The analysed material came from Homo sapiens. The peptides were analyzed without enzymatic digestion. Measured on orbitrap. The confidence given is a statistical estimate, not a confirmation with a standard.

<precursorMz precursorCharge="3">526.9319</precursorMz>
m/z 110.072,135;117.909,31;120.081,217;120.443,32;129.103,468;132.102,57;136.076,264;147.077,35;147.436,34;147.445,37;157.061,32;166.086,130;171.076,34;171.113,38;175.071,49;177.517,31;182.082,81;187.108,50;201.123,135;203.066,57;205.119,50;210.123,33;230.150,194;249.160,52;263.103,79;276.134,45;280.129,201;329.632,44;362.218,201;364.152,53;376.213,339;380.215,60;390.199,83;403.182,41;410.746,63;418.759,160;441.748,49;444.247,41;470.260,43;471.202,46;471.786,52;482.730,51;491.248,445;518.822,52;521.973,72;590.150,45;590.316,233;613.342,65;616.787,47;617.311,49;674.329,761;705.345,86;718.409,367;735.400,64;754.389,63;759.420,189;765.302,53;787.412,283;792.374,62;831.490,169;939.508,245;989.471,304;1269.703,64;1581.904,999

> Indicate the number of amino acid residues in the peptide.
A total of 14 residues.

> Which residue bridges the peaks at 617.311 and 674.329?
Measured gap 57.018 versus residue mass 57.021: a match to glycine (G).

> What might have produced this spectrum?
  LRMESGLSDVTKDQ - 99%

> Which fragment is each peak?
147.077: y1
201.123: b3(2+)
390.199: y3
403.182: int. SDVT
444.247: int. DVTK
491.248: y4
590.316: y5
617.311: b5
674.329: b6
705.345: y6
759.420: a7
787.412: b7
792.374: y7
989.471: b9

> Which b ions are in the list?
b3, b5, b6, b7 and b9.